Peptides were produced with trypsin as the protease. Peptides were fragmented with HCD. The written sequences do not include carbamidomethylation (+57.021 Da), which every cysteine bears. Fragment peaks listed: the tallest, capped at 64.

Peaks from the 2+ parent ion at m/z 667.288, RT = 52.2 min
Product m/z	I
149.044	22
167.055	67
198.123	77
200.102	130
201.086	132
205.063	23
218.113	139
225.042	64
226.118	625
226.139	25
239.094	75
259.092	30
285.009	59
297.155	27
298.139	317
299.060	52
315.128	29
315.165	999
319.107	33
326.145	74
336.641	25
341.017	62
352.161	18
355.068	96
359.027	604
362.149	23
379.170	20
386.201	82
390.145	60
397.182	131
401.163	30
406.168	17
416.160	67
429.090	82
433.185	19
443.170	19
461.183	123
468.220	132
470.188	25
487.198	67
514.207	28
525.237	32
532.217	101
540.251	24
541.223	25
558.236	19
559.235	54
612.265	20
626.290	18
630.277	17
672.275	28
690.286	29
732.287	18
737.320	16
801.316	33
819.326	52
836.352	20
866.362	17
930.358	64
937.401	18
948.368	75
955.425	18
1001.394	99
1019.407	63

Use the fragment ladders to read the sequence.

A neutral mass of 1332.561 Da follows from the precursor at m/z 667.288 with charge 2+.

y series, reading in from the C-terminus, initial value water plus a proton (19.018):
y2 218.113: +199.095 = tentatively A + Q, order unknown
y3 315.165: +97.052 = P
y4 386.201: +71.036 = A
Difference between MH+ and the last y ion: 947.37 = an unassigned stretch

We read the b series from the N-terminus, starting from a proton (1.007):
b2 205.063: +204.056 = tentatively G + M(+15.99), order unknown
b? 319.107: +114.044 = a gap consistent with N, or G + G
b? 390.145: +71.038 = A
b? 461.183: +71.038 = A
b? 532.217: +71.034 = A
b? 690.286: +158.069 = tentatively A + S, or G + T, order unknown
b? 819.326: +129.040 = E
b? 948.368: +129.042 = E
b? 1019.407: +71.039 = A
Delta (MH+ - H2O - last b): 296.15 = an unassigned stretch

What the steps support is {204.056}{114.044}AAA{158.069}EEAP{199.095}; they leave the rest open.

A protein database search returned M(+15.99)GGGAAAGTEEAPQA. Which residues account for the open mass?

204.056 = M(+15.99)G (calculated 204.057)
114.044 = GG (calculated 114.043)
158.069 = GT (calculated 158.069)
199.095 = QA (calculated 199.096)
Total: 1332.562 Da calculated, 1332.561 Da from the precursor.

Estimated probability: 0.99
Marked peaks: 315.165 -> y3; 226.118 -> PQ internal; 298.139 -> y3-NH3; 218.113 -> y2; 201.086 -> y2-NH3; 468.220 -> b7-CH4SO; 397.182 -> b6-CH4SO; 200.102 -> y2-H2O; 461.183 -> b6; 532.217 -> b7; 1001.394 -> b12-H2O; 386.201 -> y4; 198.123 -> PQ-CO internal; 948.368 -> b11; 326.145 -> b5-CH4SO; 930.358 -> b11-H2O; 1019.407 -> b12; 390.145 -> b5; 819.326 -> b10; 319.107 -> b4; 801.316 -> b10-H2O; 525.237 -> b8-CH4SO; 259.092 -> EE internal; 690.286 -> b9; 514.207 -> b7-H2O; 672.275 -> b9-H2O; 297.155 -> y3-H2O; 362.149 -> a5; 205.063 -> b2; 433.185 -> a6; 443.170 -> b6-H2O; 626.290 -> b9-CH4SO